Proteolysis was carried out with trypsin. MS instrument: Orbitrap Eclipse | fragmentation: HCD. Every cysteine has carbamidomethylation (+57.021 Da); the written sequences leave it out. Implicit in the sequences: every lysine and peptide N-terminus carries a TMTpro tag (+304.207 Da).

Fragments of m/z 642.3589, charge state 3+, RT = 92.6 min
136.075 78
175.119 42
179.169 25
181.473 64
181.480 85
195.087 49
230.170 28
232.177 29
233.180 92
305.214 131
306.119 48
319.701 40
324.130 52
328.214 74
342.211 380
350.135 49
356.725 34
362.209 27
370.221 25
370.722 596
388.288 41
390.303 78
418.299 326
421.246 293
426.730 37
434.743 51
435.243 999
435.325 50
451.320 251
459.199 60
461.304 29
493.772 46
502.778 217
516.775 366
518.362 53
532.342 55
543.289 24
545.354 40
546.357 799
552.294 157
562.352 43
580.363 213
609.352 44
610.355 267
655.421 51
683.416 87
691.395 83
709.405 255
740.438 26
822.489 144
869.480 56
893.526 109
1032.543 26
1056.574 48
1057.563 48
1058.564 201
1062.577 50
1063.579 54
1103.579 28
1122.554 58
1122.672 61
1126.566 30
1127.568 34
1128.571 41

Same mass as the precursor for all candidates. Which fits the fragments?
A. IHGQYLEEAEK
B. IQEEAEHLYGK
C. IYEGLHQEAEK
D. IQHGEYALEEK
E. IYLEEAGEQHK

D.

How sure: 99%
Ions assigned: Imm-Y = 136.08; int(HG) = 195.09; tag ion = 305.21; int(HGE-H2O) = 306.12; int(HGE) = 324.13; b3^2+ = 342.21; int(GEY) = 350.14; b4-NH3^2+ = 362.21; b4^2+ = 370.72; a1 = 390.30; b1 = 418.30; b5-NH3^2+ = 426.73; b5^2+ = 435.24; y1 = 451.32; b6^2+ = 516.78; a2 = 518.36; b7-H2O^2+ = 543.29; b2 = 546.36; b7^2+ = 552.29; y2-H2O = 562.35; y2 = 580.36; a3 = 655.42; b3 = 683.42; y3-H2O = 691.40; y3 = 709.41; b4 = 740.44; y4 = 822.49; b5 = 869.48; y5 = 893.53; b6 = 1032.54; b7 = 1103.58